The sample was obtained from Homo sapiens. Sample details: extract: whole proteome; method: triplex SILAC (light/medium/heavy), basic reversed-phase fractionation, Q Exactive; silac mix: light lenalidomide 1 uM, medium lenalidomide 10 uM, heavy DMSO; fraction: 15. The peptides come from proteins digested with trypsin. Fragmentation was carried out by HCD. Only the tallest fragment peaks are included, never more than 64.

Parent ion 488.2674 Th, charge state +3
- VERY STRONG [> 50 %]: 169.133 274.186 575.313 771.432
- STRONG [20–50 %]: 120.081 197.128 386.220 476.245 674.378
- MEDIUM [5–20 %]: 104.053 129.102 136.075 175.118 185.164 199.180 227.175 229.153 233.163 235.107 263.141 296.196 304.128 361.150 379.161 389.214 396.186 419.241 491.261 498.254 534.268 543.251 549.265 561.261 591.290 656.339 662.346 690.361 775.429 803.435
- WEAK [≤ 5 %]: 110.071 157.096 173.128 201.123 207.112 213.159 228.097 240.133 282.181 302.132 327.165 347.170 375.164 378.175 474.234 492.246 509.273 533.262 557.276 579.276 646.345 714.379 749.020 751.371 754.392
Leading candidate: VGTSFSIPVVSDVR, 99%
Molecular formula: C65H107N17O21
Error: -1.6 ppm
Bonds covered: 10 of 13
Protein: Ribosomal RNA small subunit methyltransferase NEP1 (EMG1, Q92979)
Protein positions: 174-187
Taxon: Homo sapiens
Measured neutral mass: 1461.780 Da
Fragment matches:
  175.118 y1
  274.186 y2
  389.214 y3
  476.245 y4
  575.313 y5
  674.378 y6
  771.432 y7
  386.220 y7^2
  157.096 b2
  492.246 b5
  579.276 b6
  240.133 b3-H2O
  327.165 b4-H2O
  474.234 b5-H2O
  561.261 b6-H2O
  129.102 a2
  169.133 int PV-CO
  173.128 int SI-CO
  197.128 int PV
  201.123 int SI
  207.112 int SF-CO
  235.107 int SF
  296.196 int PVV
  302.132 int VSD
  498.254 int PVVSD
  120.081 imm. F